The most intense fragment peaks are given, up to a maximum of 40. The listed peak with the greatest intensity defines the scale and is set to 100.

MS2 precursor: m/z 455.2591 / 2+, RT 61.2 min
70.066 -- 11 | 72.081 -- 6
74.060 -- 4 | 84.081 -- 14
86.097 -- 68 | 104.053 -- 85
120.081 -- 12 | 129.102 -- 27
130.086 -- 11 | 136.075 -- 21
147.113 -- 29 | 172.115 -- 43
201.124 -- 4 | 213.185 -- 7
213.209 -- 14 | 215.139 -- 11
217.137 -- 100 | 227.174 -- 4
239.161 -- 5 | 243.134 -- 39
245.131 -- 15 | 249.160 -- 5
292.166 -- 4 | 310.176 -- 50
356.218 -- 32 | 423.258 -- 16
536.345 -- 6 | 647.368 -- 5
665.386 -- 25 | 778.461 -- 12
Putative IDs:
- MLEILYK [99%]
Mods: none | Molecular formula: C43H72N8O11S | Error: -0.5 ppm | Cleavages seen: 6 of 6 | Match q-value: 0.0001
Annotated peaks:
immonium K-NH3	84.08
immonium L/I	86.10
immonium M	104.05
y1-H2O	129.10
y1-NH3	130.09
immonium Y	136.08
y1	147.11
internal LE-CO	215.14
a2	217.14
internal IL	227.17
internal LE	243.13
b2	245.13
y2-H2O	292.17
y2	310.18
internal LEI	356.22
y3	423.26
y4	536.35
y5-H2O	647.37
y5	665.39
y6	778.46

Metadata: Organism: Dreissena polymorpha. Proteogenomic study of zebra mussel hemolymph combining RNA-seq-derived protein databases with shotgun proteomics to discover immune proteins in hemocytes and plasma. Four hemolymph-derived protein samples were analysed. The digest was prepared with trypsin. Instrument of acquisition: Q Exactive.